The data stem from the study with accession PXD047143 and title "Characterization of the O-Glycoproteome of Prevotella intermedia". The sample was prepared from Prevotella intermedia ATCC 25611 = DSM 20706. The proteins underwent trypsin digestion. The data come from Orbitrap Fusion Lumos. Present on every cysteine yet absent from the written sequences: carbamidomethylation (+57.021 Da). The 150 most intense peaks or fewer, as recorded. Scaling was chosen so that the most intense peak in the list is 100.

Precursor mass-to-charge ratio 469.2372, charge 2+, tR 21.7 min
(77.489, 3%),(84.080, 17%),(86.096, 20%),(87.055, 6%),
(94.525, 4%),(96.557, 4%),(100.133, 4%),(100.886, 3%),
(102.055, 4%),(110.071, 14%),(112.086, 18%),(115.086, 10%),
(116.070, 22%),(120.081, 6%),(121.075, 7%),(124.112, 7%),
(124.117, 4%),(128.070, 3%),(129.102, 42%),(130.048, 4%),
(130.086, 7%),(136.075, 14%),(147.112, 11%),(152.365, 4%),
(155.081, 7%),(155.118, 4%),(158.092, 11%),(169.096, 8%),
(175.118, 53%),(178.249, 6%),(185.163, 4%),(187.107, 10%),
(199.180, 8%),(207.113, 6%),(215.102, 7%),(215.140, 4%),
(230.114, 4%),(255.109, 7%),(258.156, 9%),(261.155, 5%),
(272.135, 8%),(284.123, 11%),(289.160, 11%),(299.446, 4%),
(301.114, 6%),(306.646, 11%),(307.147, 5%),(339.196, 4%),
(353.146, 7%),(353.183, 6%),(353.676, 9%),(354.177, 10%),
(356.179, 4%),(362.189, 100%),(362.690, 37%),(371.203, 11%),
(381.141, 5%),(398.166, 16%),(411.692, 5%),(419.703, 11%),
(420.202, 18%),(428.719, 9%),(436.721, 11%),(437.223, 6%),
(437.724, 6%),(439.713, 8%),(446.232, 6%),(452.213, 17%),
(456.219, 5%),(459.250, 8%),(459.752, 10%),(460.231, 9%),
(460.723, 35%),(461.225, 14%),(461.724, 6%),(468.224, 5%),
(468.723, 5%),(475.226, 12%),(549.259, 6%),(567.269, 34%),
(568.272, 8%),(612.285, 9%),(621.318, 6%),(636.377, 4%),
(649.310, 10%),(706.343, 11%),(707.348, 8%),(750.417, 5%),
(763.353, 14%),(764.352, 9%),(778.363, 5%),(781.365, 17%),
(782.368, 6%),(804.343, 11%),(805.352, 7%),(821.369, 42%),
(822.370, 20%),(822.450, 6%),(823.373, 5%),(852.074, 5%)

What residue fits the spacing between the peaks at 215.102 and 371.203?
A residue mass of 156.101, that of arginine (R), matches the observed gap of 156.101.

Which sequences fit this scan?
VDRFMNR
Probability correct: 0.99

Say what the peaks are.
87.055 = N immonium, 112.086 = R-NH3 immonium, 120.081 = F immonium, 158.092 = y1-NH3, 175.118 = y1, 187.107 = a2, 215.102 = b2, 272.135 = y2-NH3, 289.160 = y2, 353.676 = y5-NH3²⁺, 354.177 = b3-NH3, 362.189 = y5²⁺, 362.690 = y5²⁺+i, 371.203 = b3, 419.703 = y6²⁺, 420.202 = y3, 460.231 = precursor-H2O²⁺, 460.723 = precursor-NH3²⁺, 461.225 = precursor-NH3²⁺+i, 461.724 = precursor-NH3²⁺+2i, 549.259 = y4-H2O, 567.269 = y4, 568.272 = y4+i, 621.318 = a5, 649.310 = b5, 706.343 = y5-NH3, 707.348 = y5-NH3+i, 763.353 = b6, 764.352 = b6+i, 821.369 = y6-NH3, 822.370 = y6-NH3+i, 823.373 = y6-NH3+2i